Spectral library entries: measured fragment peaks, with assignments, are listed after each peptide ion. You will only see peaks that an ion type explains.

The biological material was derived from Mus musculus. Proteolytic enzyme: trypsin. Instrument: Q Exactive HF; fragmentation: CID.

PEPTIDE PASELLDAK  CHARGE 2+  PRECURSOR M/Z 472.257
peak 775.414 100 (y7)
peak 846.461 99 (y8)
peak 559.346 48 (y5)
peak 943.511 42 (parent)
peak 446.260 32 (y4)
peak 333.175 26 (y3)
peak 401.201 17 (internal ASEL)
peak 330.163 16 (internal SEL)
peak 726.365 13 (b7)
peak 757.412 12 (y7-H2O)
peak 688.389 12 (y6)
peak 542.311 12 (y5-NH3)
peak 670.367 12 (y6-H2O)
Assignment confidence: 99%

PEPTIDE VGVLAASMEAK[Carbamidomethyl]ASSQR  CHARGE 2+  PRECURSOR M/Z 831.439
peak 1661.865 100 (parent)
peak 1151.544 15 (y10)
peak 548.280 14 (y5)
peak 1293.619 10 (y12)
peak 703.861 8 (y13²⁺)
peak 733.395 8 (y6)
peak 933.474 7 (y8)
peak 804.434 7 (y7)
peak 270.180 6 (internal GVL)
peak 440.286 5 (b5)
peak 1222.582 5 (y11)
peak 511.323 3 (b6)
peak 858.436 3 (b9)
peak 256.166 3 (b3)
peak 412.293 3 (a5)
peak 369.249 2 (b4)
peak 1134.510 2 (y10-NH3)
peak 598.354 2 (b7)
peak 355.231 2 (internal VLAA)
peak 477.241 2 (y4)
peak 729.394 1 (b8)
Assignment confidence: 90%

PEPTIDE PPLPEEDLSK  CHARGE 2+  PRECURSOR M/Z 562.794
peak 1124.585 100 (parent)
peak 817.395 41 (y7)
peak 778.363 24 (b7)
peak 1027.532 21 (y9)
peak 978.492 11 (b9)
peak 347.229 9 (y3)
peak 930.477 9 (y8)
peak 891.450 7 (b8)
peak 584.261 6 (internal PEEDL)
peak 681.313 5 (internal PLPEED)
peak 409.200 3 (y7²⁺)
peak 873.429 3 (b8-H2O)
peak 960.478 3 (b9-H2O)
peak 591.301 2 (y5)
peak 663.332 2 (b6)
peak 308.198 2 (b3)
peak 799.390 2 (y7-H2O)
peak 720.335 2 (y6)
peak 234.143 1 (y2)
peak 800.375 1 (y7-NH3)
peak 400.196 1 (y7-H2O²⁺)
Assignment confidence: 99%